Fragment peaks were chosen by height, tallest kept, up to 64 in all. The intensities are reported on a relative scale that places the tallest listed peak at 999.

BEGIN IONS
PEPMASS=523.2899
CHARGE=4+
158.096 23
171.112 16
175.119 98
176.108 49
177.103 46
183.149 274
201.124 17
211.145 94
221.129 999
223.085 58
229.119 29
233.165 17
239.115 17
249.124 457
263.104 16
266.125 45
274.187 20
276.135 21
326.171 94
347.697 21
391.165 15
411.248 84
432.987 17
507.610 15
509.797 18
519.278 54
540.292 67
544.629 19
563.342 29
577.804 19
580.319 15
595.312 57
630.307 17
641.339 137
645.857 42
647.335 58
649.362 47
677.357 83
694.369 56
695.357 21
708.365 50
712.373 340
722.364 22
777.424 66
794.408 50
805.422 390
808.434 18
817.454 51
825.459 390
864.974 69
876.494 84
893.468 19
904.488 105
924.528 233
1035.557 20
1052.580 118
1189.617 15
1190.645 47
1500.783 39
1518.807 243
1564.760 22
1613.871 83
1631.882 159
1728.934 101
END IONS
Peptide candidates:
1) TFIPLDLTHQVLATEHVR | 0.99
Formula: C95H152N26O27 | Calculated monoisotopic mass: 2089.1320 Da | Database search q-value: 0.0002 | Species: Verticillium dahliae | Precursor neutral mass: 2089.130 Da | Specificity: one end was not made by the enzyme | Stretches of unproven order: T1-F2, D6-L7, T8-H9
Peak assignments:
175.119 → y1 +R
274.187 → y2 +V
411.248 → y3 +H
540.292 → y4 +E
641.339 → y5 +T
712.373 → y6 +A
825.459 → y7 +L
924.528 → y8 +V
1052.580 → y9 +Q
645.857 → y11++ +TH
1518.807 → y13 +DL
1631.882 → y14 +L
544.629 → y14+++
1728.934 → y15 +P
864.974 → y15++
249.124 → b2 +TF
694.369 → y6-H2O
695.357 → y6-NH3
808.434 → y7-NH3
1035.557 → y9-NH3
1500.783 → y13-H2O
1613.871 → y14-H2O
221.129 → a2
183.149 → int IP-CO
201.124 → int LD-CO
211.145 → int IP
229.119 → int LD
239.115 → int TH
266.125 → int HQ
326.171 → int PLD

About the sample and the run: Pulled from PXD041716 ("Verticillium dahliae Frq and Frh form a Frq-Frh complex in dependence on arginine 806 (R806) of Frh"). Derived from Verticillium dahliae JR2. Sample details: strain: JR2; material: mycelium; medium: simulated xylem medium; time: 2 days; extract: GFP pull-down eluate. Enzyme used for proteolysis: trypsin. Run on Q Exactive HF. Note that fragments of known charge are reported as if singly charged.